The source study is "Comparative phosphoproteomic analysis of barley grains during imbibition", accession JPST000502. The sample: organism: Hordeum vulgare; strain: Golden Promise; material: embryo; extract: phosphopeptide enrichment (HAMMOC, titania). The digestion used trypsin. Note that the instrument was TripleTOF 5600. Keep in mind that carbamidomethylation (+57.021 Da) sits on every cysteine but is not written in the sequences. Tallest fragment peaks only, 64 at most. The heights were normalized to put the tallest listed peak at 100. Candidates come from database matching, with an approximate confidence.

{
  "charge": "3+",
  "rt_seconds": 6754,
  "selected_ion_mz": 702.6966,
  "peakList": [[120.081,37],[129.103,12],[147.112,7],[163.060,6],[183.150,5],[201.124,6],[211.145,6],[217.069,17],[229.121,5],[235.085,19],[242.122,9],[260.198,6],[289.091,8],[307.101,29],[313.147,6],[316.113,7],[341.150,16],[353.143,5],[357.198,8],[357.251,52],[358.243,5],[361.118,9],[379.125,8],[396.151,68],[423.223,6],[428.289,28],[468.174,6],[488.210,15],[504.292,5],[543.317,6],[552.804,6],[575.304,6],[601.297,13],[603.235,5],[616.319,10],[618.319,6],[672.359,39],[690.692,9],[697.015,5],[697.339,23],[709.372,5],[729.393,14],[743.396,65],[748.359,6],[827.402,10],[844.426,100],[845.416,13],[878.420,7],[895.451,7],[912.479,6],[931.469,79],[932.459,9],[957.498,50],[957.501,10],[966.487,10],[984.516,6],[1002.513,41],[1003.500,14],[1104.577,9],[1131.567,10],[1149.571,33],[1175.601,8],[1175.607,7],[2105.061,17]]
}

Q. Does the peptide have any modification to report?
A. No, none.

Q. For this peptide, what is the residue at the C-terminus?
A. That is lysine (K).

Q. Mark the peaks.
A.
ion	m/z
imm(F)	120.081
y1-H2O	129.103
y1	147.112
internal PL-CO	183.150
a2	201.124
internal PL	211.145
b2	229.121
y2	260.198
internal AED	316.113
y3	357.251
y4	428.289
y5	543.317
y11^2	575.304
internal PENFL	601.297
y6	672.359
p-NH3^3	697.015
b6	697.339
y7	743.396
b7-NH3	827.402
b7	844.426
y9	931.469
b8	957.501
y10-H2O	984.516
y10	1002.513
b9	1104.577
y11-H2O	1131.567
y11	1149.571
b10	1175.607

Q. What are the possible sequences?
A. DLKPENFLFASTAEDAPLK [very strong, 99%]

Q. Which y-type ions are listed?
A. y1, y2, y3, y4, y5, y6, y7, y9, y10 and y11.

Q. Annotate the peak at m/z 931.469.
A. It is y9 at m/z 931.469: the last 9 residues (STAEDAPLK), charge 1+.